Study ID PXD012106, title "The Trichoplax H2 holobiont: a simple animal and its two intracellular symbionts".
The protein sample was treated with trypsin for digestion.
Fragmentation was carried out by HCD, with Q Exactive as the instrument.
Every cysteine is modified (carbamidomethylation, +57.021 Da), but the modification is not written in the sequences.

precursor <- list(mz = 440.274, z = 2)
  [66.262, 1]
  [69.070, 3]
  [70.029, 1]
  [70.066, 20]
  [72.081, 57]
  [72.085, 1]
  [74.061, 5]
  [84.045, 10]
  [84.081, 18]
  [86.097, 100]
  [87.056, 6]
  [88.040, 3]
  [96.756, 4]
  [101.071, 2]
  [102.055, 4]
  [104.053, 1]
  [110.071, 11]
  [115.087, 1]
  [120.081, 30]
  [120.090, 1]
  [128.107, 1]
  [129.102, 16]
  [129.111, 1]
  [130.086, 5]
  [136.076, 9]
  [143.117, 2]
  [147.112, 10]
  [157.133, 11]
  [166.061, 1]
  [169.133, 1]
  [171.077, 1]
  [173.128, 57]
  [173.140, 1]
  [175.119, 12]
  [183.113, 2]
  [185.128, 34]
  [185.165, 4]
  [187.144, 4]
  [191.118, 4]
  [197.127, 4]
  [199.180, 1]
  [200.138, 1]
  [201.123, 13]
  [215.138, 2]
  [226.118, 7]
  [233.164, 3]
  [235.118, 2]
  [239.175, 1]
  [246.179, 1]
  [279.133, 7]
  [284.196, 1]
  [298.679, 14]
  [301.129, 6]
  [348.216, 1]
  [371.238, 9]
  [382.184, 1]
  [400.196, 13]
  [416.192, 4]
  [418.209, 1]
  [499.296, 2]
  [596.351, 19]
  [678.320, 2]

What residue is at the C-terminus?
Arginine, written R.

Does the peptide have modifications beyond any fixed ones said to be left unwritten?
Nope.

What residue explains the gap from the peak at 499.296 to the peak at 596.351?
Here the gap is 97.055, a match for proline (P) with its residue mass of 97.053.

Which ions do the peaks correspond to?
- imm(P), 70.066
- imm(V), 72.081
- imm(Q-NH3), 84.045
- imm(L/I), 86.097
- imm(Q), 101.071
- a2+, 157.133
- VP-CO internal, 169.133
- y1+, 175.119
- b2+, 185.128
- VP internal, 197.127
- PQ internal, 226.118
- b3+, 284.196
- y5++, 298.679
- y6++, 348.216
- y3+, 371.238
- y4+, 499.296
- y5+, 596.351

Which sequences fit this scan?
1. IAVPQPVR (prob. 0.95)

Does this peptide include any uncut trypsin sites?
Zero.

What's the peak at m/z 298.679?
The ion at m/z 298.679 is y5++, corresponding to the last 5 residues (PQPVR), charge 2+.

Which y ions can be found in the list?
y1, y3, y4, y5 and y6.